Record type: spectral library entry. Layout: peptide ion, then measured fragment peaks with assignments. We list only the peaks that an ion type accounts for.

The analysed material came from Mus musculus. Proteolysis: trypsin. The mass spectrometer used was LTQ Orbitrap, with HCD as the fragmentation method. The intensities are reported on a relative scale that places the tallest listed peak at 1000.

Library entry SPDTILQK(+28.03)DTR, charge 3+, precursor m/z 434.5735
157.097 , 164 [a2] / 158.093 , 28 [y1-NH3] / 167.081 , 19 [b2-H2O] /
175.119 , 146 [y1] / 185.092 , 124 [b2] / 187.144 , 94 [internal TI-CO] /
189.087 , 40 [internal DT-CO] / 199.071 , 18 [internal DT-H2O] / 213.087 , 102 [internal PD] /
215.139 , 32 [internal TI] / 217.082 , 70 [internal DT] / 258.154 , 19 [y2-H2O] /
259.138 , 45 [y2-NH3] / 272.162 , 20 [internal K(+28.03)D] / 276.167 , 1000 [y2] /
312.155 , 87 [internal DTI-H2O] / 314.134 , 40 [internal PDT] / 330.167 , 37 [internal DTI] /
338.192 , 29 [y5^2+] / 391.196 , 28 [y3] / 394.735 , 104 [y6^2+] /
400.217 , 40 [internal QK(+28.03)D] / 405.564 , 31 [y10^3+] / 451.281 , 41 [y7^2+] /
501.801 , 185 [y8^2+] / 513.302 , 105 [internal LQK(+28.03)D] / 547.320 , 46 [y4] /
550.309 , 46 [y9-H2O^2+] / 559.314 , 241 [y9^2+] / 607.845 , 19 [y10^2+] /
657.370 , 21 [y5-H2O] / 658.354 , 26 [y5-NH3] / 675.380 , 119 [y5] /
771.437 , 36 [y6-NH3] / 788.462 , 208 [y6] / 901.550 , 45 [y7]
Probability correct: 90%

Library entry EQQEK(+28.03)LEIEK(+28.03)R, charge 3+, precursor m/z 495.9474
166.126 , 145 [y2^2+] / 175.119 , 335 [y1] / 240.098 , 164 [b2-H2O] /
287.190 , 150 [y4^2+] / 331.245 , 234 [y2] / 460.289 , 108 [y3] /
486.317 , 139 [y7^2+] / 489.944 , 184 [precursor-H2O^3+] / 490.278 , 230 [precursor-H2O^3+ 13C] /
528.303 , 63 [internal EK(+28.03)LE] / 550.839 , 104 [y8^2+] / 573.372 , 155 [y4] /
605.860 , 76 [y9-H2O^2+] / 606.355 , 249 [y9-NH3^2+] / 614.867 , 210 [y9^2+] /
653.325 , 92 [b5-H2O] / 656.361 , 62 [b10^2+] / 670.386 , 135 [y10-NH3^2+] /
671.338 , 1000 [b5] / 702.413 , 98 [y5] / 815.498 , 87 [y6]
Probability correct: 90%